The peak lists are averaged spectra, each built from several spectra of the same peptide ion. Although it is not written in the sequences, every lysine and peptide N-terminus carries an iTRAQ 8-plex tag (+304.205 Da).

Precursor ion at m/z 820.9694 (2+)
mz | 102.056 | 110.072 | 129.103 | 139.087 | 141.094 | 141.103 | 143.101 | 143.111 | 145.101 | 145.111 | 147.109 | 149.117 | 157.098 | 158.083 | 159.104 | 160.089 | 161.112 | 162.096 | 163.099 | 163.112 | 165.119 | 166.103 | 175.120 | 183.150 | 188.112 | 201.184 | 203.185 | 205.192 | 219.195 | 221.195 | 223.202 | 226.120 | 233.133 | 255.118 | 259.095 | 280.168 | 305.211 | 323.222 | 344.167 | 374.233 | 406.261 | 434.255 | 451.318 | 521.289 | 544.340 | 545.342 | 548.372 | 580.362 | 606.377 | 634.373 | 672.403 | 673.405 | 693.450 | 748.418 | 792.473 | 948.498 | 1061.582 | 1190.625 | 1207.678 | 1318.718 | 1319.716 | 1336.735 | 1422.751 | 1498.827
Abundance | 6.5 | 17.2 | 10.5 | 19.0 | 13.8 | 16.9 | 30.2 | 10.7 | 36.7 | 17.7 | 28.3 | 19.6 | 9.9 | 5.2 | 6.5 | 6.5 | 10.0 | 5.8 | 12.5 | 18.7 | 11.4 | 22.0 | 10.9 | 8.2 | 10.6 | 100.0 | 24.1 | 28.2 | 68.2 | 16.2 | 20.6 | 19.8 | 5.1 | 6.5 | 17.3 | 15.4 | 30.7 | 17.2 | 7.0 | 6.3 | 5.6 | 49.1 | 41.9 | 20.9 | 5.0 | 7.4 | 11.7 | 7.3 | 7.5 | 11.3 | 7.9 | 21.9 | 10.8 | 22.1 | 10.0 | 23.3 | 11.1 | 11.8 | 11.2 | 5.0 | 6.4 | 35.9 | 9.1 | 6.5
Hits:
  ESLNAELEK (0.99)
Modifications: only the fixed ones; Elemental formula: C57[13C]14H121N17[15N]2O24; Protein: Serine/threonine kinase YeaG (yeaG, P0ACY3)
Fragment annotation:
E immonium	102.056
tag ion	305.211
a1	406.261
b1	434.255
y1	451.318
b2	521.289
y2	580.362
a3	606.377
b3	634.373
y3	693.450
b4	748.418
b6	948.498
b7	1061.582
b8	1190.625
y8	1207.678

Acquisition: Organism(s): Escherichia coli. Fragment ions were generated by HCD.